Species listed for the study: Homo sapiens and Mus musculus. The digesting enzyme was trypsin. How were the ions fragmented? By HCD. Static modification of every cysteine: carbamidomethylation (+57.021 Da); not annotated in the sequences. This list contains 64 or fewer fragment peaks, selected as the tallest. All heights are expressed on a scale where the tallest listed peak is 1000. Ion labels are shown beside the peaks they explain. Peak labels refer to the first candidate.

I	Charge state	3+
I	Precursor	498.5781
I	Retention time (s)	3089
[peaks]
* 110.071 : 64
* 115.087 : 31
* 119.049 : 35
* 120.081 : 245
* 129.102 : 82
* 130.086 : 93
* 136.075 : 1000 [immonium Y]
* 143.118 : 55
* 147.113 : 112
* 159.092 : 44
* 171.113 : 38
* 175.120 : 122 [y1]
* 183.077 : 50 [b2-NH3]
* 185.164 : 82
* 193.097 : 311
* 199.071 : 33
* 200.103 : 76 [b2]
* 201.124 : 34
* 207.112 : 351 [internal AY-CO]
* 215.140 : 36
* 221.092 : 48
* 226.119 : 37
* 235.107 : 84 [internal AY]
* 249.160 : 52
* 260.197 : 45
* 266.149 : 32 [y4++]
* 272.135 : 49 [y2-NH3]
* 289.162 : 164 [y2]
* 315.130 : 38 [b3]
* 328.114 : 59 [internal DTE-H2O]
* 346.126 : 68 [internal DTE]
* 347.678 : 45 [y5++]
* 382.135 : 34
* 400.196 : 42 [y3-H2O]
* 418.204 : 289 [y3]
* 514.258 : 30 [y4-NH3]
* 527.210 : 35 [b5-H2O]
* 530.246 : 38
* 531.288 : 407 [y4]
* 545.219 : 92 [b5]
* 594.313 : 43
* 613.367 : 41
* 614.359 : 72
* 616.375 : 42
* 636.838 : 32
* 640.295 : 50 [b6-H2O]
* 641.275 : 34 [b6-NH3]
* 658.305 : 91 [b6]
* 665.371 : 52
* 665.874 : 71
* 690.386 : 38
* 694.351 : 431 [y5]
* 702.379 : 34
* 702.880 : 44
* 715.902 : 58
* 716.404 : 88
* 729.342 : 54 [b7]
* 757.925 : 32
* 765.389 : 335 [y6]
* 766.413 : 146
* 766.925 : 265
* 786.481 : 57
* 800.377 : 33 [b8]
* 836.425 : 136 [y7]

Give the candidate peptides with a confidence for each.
{"AQDTELAAYLENR": "very high, 99%"}

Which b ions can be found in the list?
b2, b3, b5, b6, b7 and b8.